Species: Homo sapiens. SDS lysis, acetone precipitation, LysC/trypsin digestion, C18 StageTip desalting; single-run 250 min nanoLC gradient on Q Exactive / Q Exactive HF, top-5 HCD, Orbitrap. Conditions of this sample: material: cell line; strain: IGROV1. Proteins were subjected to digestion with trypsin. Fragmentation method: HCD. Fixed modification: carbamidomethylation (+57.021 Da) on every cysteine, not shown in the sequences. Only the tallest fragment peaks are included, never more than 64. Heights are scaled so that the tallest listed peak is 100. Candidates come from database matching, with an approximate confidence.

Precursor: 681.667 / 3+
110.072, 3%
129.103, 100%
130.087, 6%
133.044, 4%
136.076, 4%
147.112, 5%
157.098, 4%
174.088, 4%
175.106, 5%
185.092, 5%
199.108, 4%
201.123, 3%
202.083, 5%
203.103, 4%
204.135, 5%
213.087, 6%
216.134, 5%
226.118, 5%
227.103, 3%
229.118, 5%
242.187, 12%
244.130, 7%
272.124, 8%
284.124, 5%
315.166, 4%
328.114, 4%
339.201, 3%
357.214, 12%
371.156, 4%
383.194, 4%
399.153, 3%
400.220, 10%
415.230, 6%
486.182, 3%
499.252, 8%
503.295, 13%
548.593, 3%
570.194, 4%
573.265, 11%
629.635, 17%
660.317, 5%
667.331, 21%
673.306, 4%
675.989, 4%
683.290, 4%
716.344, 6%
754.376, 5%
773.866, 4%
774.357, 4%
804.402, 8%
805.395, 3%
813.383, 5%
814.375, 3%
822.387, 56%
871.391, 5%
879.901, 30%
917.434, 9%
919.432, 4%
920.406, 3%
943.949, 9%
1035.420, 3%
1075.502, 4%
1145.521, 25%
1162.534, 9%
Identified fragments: y1+ = 147.11, y4+ = 503.30, y6+ = 804.40, y7+ = 919.43, y9+ = 1145.52, y9++ = 573.27, y12++ = 716.34, y13++ = 773.87, y14++ = 822.39, y14+++ = 548.59, y15++ = 879.90, y16++ = 943.95, y16+++ = 629.64, b1+ = 157.10, b3+ = 400.22, y1-NH3+ = 130.09, y2-NH3+ = 201.12, y14-H2O++ = 813.38, y15-NH3++ = 871.39, b3-NH3+ = 383.19, a1+ = 129.10, p-NH3+++ = 675.99, int. DP-CO = 185.09, int. PE-CO = 199.11, int. DP = 213.09, int. SK = 216.13, int. PE = 227.10, int. KD = 244.13, int. PDA = 284.12, int. DPD = 328.11, int. PDAS = 371.16, int. DPDA = 399.15, int. PDASK = 499.25
Match: [+43.0058]-IKDPDASKPEDWDERAK [very strong, 99%]
Modifications: carbamylation on the N-terminus
Elemental formula: C87H135N25O32
Calculated mass: 2041.9705 Da
Share of listed intensity explained: 69%
Source protein: Calreticulin (CALR, P27797)
Protein's organism: Homo sapiens
Neutral mass: 2041.979 Da
Residues whose order the peaks leave open: A6-K8, P9-E10, W12-D13, E14-A16